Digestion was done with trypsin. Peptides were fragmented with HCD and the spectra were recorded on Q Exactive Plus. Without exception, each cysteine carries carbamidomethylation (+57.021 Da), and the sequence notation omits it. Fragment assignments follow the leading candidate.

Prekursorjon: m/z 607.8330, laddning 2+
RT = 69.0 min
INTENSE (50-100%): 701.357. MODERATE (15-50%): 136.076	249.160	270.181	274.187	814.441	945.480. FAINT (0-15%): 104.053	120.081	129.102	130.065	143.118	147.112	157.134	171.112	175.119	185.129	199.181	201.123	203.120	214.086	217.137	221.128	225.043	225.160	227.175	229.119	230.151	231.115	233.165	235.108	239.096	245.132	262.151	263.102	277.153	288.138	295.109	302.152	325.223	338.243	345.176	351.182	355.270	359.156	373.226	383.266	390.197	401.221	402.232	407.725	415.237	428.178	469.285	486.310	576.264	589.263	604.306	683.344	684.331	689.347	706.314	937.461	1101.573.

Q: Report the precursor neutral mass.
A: 1213.651 Da; that is (m/z − 1.00728) times 2.

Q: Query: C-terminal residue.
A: R (arginine).

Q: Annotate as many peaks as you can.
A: 175.119 [y1] | 274.187 [y2] | 604.306 [y5] | 701.357 [y6] | 351.182 [y6(2+)] | 814.441 [y7] | 407.725 [y7(2+)] | 945.480 [y8] | 1101.573 [y10] | 171.112 [b2] | 270.181 [b3] | 401.221 [b4] | 683.344 [y6-18] | 684.331 [y6-17] | 143.118 [a2] | 373.226 [a4] | 203.120 [VM-28 internal] | 217.137 [ML-28 internal] | 231.115 [VM internal] | 245.132 [ML internal] | 288.138 [GVM internal] | 428.178 [PSQD internal] | 104.053 [imm. M]

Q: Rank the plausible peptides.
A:
#1 LGVMLPSQDVR (prob. 0.99)

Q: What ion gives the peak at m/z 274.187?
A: m/z: 274.187 | Ion: y2 | Description: the last 2 residues (VR), charge 1+